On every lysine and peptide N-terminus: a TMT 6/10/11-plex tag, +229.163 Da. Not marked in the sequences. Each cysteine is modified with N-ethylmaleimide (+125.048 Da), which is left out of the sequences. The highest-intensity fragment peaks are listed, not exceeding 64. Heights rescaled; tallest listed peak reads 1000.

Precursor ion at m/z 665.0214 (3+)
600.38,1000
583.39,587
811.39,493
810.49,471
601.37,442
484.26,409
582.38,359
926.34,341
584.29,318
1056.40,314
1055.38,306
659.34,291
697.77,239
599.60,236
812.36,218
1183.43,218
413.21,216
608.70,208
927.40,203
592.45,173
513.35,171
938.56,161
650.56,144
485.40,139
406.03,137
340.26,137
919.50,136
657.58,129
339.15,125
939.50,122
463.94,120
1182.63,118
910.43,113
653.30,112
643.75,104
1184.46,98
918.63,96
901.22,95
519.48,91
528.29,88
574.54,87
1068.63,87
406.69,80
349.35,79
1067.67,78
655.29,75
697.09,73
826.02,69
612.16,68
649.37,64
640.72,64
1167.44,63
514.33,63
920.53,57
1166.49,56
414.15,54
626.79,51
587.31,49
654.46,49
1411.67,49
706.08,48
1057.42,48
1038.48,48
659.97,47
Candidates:
- LGLSPLQEDCVATHR, probability 99%
PTMs: only the fixed ones
Formula: C83[13C]4H142N23[15N]O27S
Protein match: Hexokinase-2 (Hk2, O08528)
Protein positions: 359-373
Species: Mus musculus
Neutral mass: 1992.042 Da
Residues the ladder does not order: G2-L3, T13-H14
Identified fragments:
600.38,1000 "b4"
583.39,587 "y5"
811.39,493 "y6"
810.49,471 "b6"
601.37,442 "b4 isotope"
484.26,409 "y4"
582.38,359 "b4-H2O"
926.34,341 "y7"
584.29,318 "unassigned"
1056.40,314 "unassigned"
1055.38,306 "y8"
659.34,291 "precursor-H2O+++"
697.77,239 "y11++"
599.60,236 "unassigned"
812.36,218 "y6 isotope"
1183.43,218 "y9"
413.21,216 "y3"
608.70,208 "unassigned"
927.40,203 "y7 isotope"
592.45,173 "y9++"
513.35,171 "b3"
938.56,161 "b7"
650.56,144 "unassigned"
485.40,139 "y4 isotope"
406.03,137 "unassigned"
340.26,137 "unassigned"
919.50,136 "unassigned"
657.58,129 "unassigned"
339.15,125 "unassigned"
939.50,122 "b7 isotope"
463.94,120 "y7++"
1182.63,118 "b9"
910.43,113 "b14++"
653.30,112 "unassigned"
643.75,104 "unassigned"
1184.46,98 "y9 isotope"
918.63,96 "unassigned"
901.22,95 "unassigned"
519.48,91 "unassigned"
528.29,88 "y8++"
574.54,87 "unassigned"
1068.63,87 "unassigned"
406.69,80 "unassigned"
349.35,79 "b5++"
1067.67,78 "b8"
655.29,75 "unassigned"
697.09,73 "unassigned"
826.02,69 "y14++"
612.16,68 "unassigned"
649.37,64 "unassigned"
640.72,64 "unassigned"
1167.44,63 "unassigned"
514.33,63 "b3 isotope"
920.53,57 "unassigned"
1166.49,56 "y9-NH3"
414.15,54 "y3 isotope"
626.79,51 "unassigned"
587.31,49 "unassigned"
654.46,49 "unassigned"
1411.67,49 "unassigned"
706.08,48 "b10++"
1057.42,48 "unassigned"
1038.48,48 "y8-NH3"
659.97,47 "unassigned"

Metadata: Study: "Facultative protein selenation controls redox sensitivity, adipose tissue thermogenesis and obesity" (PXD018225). Material from Mus musculus was analysed. The proteins were cleaved with trypsin. Spectra were acquired by CID fragmentation; the instrument was LTQ Orbitrap Velos. Fragment m/z values are accurate only to about 0.5.